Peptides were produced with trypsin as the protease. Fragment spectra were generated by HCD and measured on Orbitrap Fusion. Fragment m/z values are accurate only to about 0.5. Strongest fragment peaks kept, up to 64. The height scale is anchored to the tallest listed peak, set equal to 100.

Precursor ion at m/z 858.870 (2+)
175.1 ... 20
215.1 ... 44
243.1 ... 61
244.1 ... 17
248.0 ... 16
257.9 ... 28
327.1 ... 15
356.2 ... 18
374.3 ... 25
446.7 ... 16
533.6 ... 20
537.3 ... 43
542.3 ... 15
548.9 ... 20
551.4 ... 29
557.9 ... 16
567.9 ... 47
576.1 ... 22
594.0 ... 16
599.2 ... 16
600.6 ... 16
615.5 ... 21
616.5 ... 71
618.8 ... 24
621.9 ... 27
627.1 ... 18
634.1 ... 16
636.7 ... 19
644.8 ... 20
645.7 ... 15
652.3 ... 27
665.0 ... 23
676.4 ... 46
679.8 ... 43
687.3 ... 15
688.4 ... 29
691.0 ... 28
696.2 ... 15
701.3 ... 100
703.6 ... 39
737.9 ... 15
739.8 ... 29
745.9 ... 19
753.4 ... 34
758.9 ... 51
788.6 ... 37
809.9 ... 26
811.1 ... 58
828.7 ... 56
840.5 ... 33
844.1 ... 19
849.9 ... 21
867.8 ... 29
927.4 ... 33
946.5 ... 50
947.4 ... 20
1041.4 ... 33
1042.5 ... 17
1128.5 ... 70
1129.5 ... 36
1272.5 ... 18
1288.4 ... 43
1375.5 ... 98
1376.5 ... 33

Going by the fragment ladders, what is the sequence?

With a charge of 2+, the precursor at m/z 858.870 amounts to 1715.725 Da as a neutral molecule.

y series read C-terminus first; origin at water plus a proton (19.018):
y1 175.1: +156.1 = R
y3 374.3: +199.2 = a gap, perhaps A + K/Q
y4 537.3: +163.0 = Y
y5 652.3: +115.0 = D
y6 753.4: +101.1 = T
y(n) 927.4: +174.0 = possibly S + S
y(n) 1041.4: +114.0 = N
y(n) 1128.5: +87.1 = S
y(n) 1288.4: +159.9 = C(+57.02)
y(n) 1375.5: +87.1 = S
How far from the last y ion to MH+? 341.2 = a stretch of undetermined residues

Take a proton (1.007) as the start and read the b series from the N-terminus:
b2 243.1: +242.1 = a gap, perhaps E + L/I, or K/Q + N
b(n) 676.4: +433.3 = a stretch of undetermined residues

b 243.1 plus y 1375.5 differs from the neutral mass plus two protons by 99.1 = V

What the steps support is [gap 242.1]VSC[+57.0215]SN[gap 174.0]TDY[gap 199.2]R; they leave the rest open.

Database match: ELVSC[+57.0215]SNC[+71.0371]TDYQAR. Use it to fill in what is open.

242.1 Da is EL, whose residues add up to 242.127.
174.0 Da is C[+71.0371], whose residues add up to 174.046.
199.2 Da is QA, whose residues add up to 199.096.
Its calculated mass is 1715.724 Da, and the precursor gives 1715.725.

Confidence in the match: 0.90
Annotated peaks:
* 175.1 = y1 +R
* 374.3 = y3 +QA
* 537.3 = y4 +Y
* 652.3 = y5 +D
* 753.4 = y6 +T
* 927.4 = y7 +C[+71.0371]
* 1041.4 = y8 +N
* 1128.5 = y9 +S
* 1288.4 = y10 +C[+57.0215]
* 644.8 = y10++
* 1375.5 = y11 +S
* 688.4 = y11++
* 737.9 = y12++ +V
* 243.1 = b2 +EL
* 676.4 = b6
* 356.2 = y3-H2O
* 215.1 = a2
* 849.9 = prec-H2O++
* 1042.5 = y8 isotope
* 1129.5 = y9 isotope
* 1376.5 = y11 isotope